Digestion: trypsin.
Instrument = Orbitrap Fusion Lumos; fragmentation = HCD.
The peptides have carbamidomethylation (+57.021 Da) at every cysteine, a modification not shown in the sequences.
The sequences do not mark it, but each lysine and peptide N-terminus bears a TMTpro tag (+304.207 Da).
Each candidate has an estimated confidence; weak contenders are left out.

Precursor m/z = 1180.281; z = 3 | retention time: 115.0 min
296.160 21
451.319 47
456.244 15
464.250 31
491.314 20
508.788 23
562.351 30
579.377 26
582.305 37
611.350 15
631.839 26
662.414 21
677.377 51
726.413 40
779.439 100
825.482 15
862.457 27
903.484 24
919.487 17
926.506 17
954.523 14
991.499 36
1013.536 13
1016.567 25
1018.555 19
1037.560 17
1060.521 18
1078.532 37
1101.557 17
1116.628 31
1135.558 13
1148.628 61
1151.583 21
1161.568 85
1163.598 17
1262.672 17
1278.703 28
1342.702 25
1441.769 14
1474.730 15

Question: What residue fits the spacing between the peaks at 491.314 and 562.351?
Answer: Taking the difference yields 71.037, in agreement with alanine (A), residue mass 71.037.

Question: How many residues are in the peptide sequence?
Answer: It has 29 residues.

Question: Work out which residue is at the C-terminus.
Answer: Lysine, written K.

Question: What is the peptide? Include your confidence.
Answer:
#1 SVADGQESTPPTPAPTSGIVGALM(ox)EVM(ox)QK - 99%

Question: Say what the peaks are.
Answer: 296.160 = internal TPP, 451.319 = y1, 456.244 = internal PTSGI, 464.250 = internal PPTPA, 491.314 = b2, 562.351 = b3, 579.377 = y2, 662.414 = y3-CH4SO, 677.377 = b4, 726.413 = y3, 825.482 = y4, 862.457 = b6, 954.523 = y5, 991.499 = b7, 1037.560 = y6-CH4SO, 1060.521 = b8-H2O, 1078.532 = b8, 1101.557 = y6, 1161.568 = b9-H2O, 1278.703 = y9-CH4SO, 1342.702 = y9, 1441.769 = y10, 1474.730 = b12

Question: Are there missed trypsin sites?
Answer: No missed sites.

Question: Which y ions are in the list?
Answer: y1, y2, y3, y4, y5, y6, y9 and y10.

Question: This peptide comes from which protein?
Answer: Actin nucleation-promoting factor WASL (WASL, O00401), residues 449 to 477.

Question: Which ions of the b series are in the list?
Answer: b2, b3, b4, b6, b7, b8 and b12.